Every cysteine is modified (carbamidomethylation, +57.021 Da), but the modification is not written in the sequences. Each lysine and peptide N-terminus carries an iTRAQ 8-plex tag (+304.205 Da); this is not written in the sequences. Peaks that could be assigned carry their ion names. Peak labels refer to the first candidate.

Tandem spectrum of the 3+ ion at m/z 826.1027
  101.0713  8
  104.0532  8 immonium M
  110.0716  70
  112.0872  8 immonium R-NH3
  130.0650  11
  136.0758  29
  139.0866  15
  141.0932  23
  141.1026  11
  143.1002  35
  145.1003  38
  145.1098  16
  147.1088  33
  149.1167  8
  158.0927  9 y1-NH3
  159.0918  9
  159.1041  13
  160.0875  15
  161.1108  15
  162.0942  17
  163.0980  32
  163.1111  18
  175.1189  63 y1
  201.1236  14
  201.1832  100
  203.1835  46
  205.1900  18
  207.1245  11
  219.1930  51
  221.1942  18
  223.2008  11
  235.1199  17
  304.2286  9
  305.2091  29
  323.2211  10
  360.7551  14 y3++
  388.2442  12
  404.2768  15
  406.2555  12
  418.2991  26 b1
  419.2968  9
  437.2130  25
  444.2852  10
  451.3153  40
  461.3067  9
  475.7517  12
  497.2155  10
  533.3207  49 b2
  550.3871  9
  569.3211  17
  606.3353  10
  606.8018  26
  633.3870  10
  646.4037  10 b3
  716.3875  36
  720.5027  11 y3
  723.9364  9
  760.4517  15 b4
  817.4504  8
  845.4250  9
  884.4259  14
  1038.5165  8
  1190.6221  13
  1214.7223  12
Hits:
1. IDINMSGFNETDDLKR - 90%
Modifications: only the fixed ones
Formula: C92[13C]14H174N28[15N]2O35S
Explained intensity: 16%
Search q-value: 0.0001

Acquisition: This one is from Homo sapiens. Sample details: material: uterosacral ligament connective tissue. The peptides result from digestion with trypsin. MS/MS acquired on Q Exactive.